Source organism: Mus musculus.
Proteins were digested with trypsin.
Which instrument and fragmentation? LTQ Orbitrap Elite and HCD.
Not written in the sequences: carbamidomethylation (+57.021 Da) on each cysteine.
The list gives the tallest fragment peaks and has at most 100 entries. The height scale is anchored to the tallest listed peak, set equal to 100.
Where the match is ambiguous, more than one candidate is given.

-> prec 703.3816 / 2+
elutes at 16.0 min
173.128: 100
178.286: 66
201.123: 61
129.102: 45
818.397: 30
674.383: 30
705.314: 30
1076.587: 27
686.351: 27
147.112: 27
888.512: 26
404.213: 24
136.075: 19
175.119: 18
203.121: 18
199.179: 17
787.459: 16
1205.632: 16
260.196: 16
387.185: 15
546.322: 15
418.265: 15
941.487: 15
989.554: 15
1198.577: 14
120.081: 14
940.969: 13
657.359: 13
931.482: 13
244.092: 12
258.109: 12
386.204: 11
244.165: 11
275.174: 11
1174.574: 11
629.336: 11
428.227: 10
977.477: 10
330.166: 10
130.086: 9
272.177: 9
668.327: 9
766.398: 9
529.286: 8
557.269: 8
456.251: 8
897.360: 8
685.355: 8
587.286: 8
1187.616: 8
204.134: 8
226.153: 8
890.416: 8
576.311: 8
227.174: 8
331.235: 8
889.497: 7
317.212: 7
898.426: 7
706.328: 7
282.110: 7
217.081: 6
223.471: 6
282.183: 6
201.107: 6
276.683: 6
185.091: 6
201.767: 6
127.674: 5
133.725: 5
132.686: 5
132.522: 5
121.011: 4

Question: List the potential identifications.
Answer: SLESTTLQQSALK 99%

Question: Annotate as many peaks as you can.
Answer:
| m/z | ion |
|---|---|
| 147.112 | y1 |
| 260.196 | y2 |
| 331.235 | y3 |
| 418.265 | y4 |
| 546.322 | y5 |
| 674.383 | y6 |
| 787.459 | y7 |
| 888.512 | y8 |
| 989.554 | y9 |
| 1076.587 | y10 |
| 1205.632 | y11 |
| 201.123 | b2 |
| 330.166 | b3 |
| 129.102 | y1-18 |
| 130.086 | y1-17 |
| 657.359 | y6-17 |
| 1187.616 | y11-18 |
| 173.128 | a2 |

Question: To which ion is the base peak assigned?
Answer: Ion: a2. m/z: 173.128. Corresponds to the first 2 residues (SL), charge 1+, minus CO.